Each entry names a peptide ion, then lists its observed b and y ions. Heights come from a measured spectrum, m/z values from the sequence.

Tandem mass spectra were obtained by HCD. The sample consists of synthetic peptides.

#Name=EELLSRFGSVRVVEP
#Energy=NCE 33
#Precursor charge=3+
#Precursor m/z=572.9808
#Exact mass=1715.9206
Peak m/z | height | assignment
--- | --- | ---
116.071 | 6299 | y(1)
259.092 | 1899 | b(2)
372.177 | 300 | b(3)
573.325 | 1100 | y(10)^2+
599.351 | 300 | y(5)
616.841 | 9199 | y(11)^2+
637.846 | 200 | b(11)^2+
673.383 | 9399 | y(12)^2+
687.380 | 300 | b(12)^2+
698.420 | 200 | y(6)
729.925 | 10000 | y(13)^2+
736.915 | 700 | b(13)^2+
785.452 | 500 | y(7)
794.446 | 1300 | y(14)^2+
801.436 | 2700 | b(14)^2+
842.473 | 500 | y(8)
989.541 | 300 | y(9)
END

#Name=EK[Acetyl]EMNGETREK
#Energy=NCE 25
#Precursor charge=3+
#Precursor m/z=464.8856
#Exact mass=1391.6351
Peak m/z | height | assignment
--- | --- | ---
147.113 | 400 | y(1)
267.156 | 300 | y(4)^2+
300.155 | 400 | b(2)
360.188 | 1200 | y(6)^2+
417.209 | 1899 | y(7)^2+
429.198 | 200 | b(3)
432.257 | 100 | y(3)
482.729 | 3999 | y(8)^2+
533.304 | 700 | y(4)
547.251 | 10000 | y(9)^2+
632.304 | 600 | y(10)^2+
662.347 | 200 | y(5)
719.368 | 600 | y(6)
833.411 | 400 | y(7)
END

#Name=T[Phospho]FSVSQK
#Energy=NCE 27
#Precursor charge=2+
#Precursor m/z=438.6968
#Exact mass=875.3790
Peak m/z | height | assignment
--- | --- | ---
147.113 | 4800 | y(1)
275.171 | 800 | y(2)
329.090 | 300 | b(2)
348.190 | 2000 | y(6)^2+
362.203 | 10000 | y(3)
461.272 | 3101 | y(4)
548.304 | 9502 | y(5)
695.372 | 4700 | y(6)
END

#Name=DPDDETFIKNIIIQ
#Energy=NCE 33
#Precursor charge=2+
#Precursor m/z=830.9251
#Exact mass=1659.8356
Peak m/z | height | assignment
--- | --- | ---
147.076 | 10000 | y(1)
213.087 | 1300 | b(2)
260.160 | 6499 | y(2)
328.114 | 2300 | b(3)
373.245 | 200 | y(3)
443.141 | 2100 | b(4)
531.243 | 300 | b(9)^2+
572.183 | 1700 | b(5)
588.264 | 1600 | b(10)^2+
644.806 | 1600 | b(11)^2+
673.231 | 1400 | b(6)
701.348 | 500 | b(12)^2+
728.466 | 900 | y(6)
757.891 | 100 | b(13)^2+
820.300 | 2100 | b(7)
841.551 | 400 | y(7)
933.384 | 2700 | b(8)
988.619 | 300 | y(8)
1061.479 | 600 | b(9)
1089.667 | 300 | y(9)
1175.521 | 1500 | b(10)
1288.606 | 1600 | b(11)
1401.690 | 700 | b(12)
END

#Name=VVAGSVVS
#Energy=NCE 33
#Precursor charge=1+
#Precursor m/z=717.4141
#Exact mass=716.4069
Peak m/z | height | assignment
--- | --- | ---
199.144 | 5923 | b(2)
205.118 | 1184 | y(2)
270.181 | 1578 | b(3)
327.203 | 1842 | b(4)
414.235 | 10000 | b(5)
513.303 | 4604 | b(6)
612.372 | 789 | b(7)
END

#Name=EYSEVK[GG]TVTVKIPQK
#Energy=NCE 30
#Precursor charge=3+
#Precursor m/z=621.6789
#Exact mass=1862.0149
Peak m/z | height | assignment
--- | --- | ---
147.113 | 1600 | y(1)
275.171 | 800 | y(2)
293.113 | 1300 | b(2)
307.205 | 500 | y(5)^2+
356.739 | 400 | y(6)^2+
372.224 | 10000 | y(3)
380.145 | 500 | b(3)
407.263 | 1400 | y(7)^2+
456.797 | 500 | y(8)^2+
485.308 | 2000 | y(4)
507.321 | 1300 | y(9)^2+
613.403 | 2800 | y(5)
628.390 | 5498 | y(10)^2+
677.924 | 3999 | y(11)^2+
712.472 | 1801 | y(6)
742.446 | 2000 | y(12)^2+
785.962 | 7002 | y(13)^2+
813.519 | 4199 | y(7)
867.493 | 600 | y(14)^2+
912.588 | 1200 | y(8)
1013.635 | 2300 | y(9)
END